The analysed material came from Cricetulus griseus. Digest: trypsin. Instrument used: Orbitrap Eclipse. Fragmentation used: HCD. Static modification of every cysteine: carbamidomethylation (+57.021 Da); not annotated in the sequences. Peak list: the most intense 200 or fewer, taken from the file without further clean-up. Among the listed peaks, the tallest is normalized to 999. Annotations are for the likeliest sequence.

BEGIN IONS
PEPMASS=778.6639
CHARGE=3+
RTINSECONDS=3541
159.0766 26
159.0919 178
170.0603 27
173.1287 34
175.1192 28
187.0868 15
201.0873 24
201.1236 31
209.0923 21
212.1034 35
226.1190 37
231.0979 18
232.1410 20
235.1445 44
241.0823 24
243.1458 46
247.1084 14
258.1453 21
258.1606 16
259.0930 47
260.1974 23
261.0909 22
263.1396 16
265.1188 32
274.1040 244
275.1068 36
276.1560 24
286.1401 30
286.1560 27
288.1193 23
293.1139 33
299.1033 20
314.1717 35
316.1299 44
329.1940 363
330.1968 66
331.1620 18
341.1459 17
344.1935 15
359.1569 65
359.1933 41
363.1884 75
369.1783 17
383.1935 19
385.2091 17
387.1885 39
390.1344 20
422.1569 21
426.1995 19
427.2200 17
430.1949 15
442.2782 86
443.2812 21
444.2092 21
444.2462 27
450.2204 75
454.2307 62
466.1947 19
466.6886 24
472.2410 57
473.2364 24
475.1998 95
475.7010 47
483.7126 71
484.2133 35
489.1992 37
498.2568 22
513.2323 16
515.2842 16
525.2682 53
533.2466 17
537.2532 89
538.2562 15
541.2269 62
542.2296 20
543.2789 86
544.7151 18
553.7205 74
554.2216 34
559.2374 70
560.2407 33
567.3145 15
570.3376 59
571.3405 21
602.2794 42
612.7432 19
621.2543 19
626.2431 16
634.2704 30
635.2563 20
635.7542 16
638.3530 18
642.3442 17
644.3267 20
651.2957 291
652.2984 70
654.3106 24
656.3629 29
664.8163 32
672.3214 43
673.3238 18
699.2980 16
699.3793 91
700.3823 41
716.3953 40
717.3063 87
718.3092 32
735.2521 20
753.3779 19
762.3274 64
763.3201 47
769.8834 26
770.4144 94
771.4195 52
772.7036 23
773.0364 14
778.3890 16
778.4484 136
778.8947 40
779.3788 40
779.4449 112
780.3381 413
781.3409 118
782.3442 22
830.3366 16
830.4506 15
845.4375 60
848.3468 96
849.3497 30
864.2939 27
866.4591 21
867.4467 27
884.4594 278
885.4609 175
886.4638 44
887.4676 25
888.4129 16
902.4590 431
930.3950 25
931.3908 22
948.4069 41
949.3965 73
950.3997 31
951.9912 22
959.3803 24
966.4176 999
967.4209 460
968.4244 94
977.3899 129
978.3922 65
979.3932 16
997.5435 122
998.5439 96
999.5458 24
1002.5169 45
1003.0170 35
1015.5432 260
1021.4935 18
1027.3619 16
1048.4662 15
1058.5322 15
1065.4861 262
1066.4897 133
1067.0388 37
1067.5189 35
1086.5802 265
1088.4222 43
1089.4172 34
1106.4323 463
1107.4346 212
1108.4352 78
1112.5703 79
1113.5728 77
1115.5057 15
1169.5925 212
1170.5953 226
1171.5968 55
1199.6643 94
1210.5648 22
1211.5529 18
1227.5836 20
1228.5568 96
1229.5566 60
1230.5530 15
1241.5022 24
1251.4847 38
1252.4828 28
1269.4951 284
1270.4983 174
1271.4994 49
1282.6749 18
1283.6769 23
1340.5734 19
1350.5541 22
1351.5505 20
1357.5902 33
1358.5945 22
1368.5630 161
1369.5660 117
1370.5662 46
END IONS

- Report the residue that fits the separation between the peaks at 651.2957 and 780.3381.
  Subtraction gives 129.0424, which matches the residue mass of glutamate (E) (129.0426).

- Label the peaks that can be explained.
  276.16 -> y2+; 363.19 -> y3+; 450.22 -> y4+; 537.25 -> y5+; 651.30 -> y6+; 780.34 -> y7+; 966.42 -> y8+; 483.71 -> y8++; 1065.49 -> y9+; 533.25 -> y9++; 1228.56 -> y10+; 1357.59 -> y11+; 243.15 -> b2+; 344.19 -> b3+; 473.24 -> b4+; 602.28 -> b5+; 717.31 -> b6+; 359.16 -> b6++; 848.35 -> b7+; 977.39 -> b8+; 489.20 -> b8++; 1106.43 -> b9+; 553.72 -> b9++; 1269.50 -> b10+; 635.26 -> b10++; 1368.56 -> b11+; 258.15 -> y2-H2O+; 634.27 -> y6-NH3+; 762.33 -> y7-H2O+; 948.41 -> y8-H2O+; 949.40 -> y8-NH3+; 475.20 -> y8-NH3++; 1048.47 -> y9-NH3+; 1340.57 -> y11-NH3+; 226.12 -> b2-NH3+; 699.30 -> b6-H2O+; 830.34 -> b7-H2O+; 959.38 -> b8-H2O+; 1088.42 -> b9-H2O+; 544.72 -> b9-H2O++; 1251.48 -> b10-H2O+; 626.24 -> b10-H2O++; 1350.55 -> b11-H2O+; 1241.50 -> a10+; 231.10 -> int TE; 235.14 -> int YV-CO; 241.08 -> int EE-H2O; 258.16 -> int VW-CO; 259.09 -> int EE; 261.09 -> int ME; 263.14 -> int YV; 265.12 -> int EY-CO; 286.16 -> int VW; 293.11 -> int EY; 316.13 -> int WE; 359.19 -> int KTE; 390.13 -> int MEE; 422.16 -> int EEY; 159.09 -> W immonium; 475.70 -> y8-NH3++ isotope; 484.21 -> y8++ isotope; 538.26 -> y5+ isotope; 554.22 -> b9++ isotope; 635.75 -> b10++ isotope; 652.30 -> y6+ isotope; 718.31 -> b6+ isotope; 781.34 -> y7+ isotope; 782.34 -> y7+ 2nd isotope; 849.35 -> b7+ isotope; 950.40 -> y8-NH3+ isotope; 967.42 -> y8+ isotope; 968.42 -> y8+ 2nd isotope; 978.39 -> b8+ isotope; 979.39 -> b8+ 2nd isotope; 1066.49 -> y9+ isotope; 1089.42 -> b9-H2O+ isotope; 1107.43 -> b9+ isotope; 1108.44 -> b9+ 2nd isotope; 1229.56 -> y10+ isotope; 1230.55 -> y10+ 2nd isotope; 1252.48 -> b10-H2O+ isotope; 1270.50 -> b10+ isotope; 1271.50 -> b10+ 2nd isotope; 1351.55 -> b11-H2O+ isotope; 1358.59 -> y11+ isotope; 1369.57 -> b11+ isotope; 1370.57 -> b11+ 2nd isotope

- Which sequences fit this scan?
  NKTEEDMEEYVWENSSSEK
Probability correct: 98%
Probably mixed in: TGDLGDINAEQLPGR/2 at m/z 778.39, with 159.08 -> b2+; 175.12 -> y1+; 232.14 -> y2+; 274.10 -> b3+; 329.19 -> y3+; 387.19 -> b4+; 442.28 -> y4+; 444.21 -> b5+; 559.24 -> b6+; 570.34 -> y5+; 672.32 -> b7+; 699.38 -> y6+; 770.41 -> y7+; 884.46 -> y8+; 997.54 -> y9+; 1112.57 -> y10+; 1169.59 -> y11+; 1227.58 -> b12+; 1282.67 -> y12+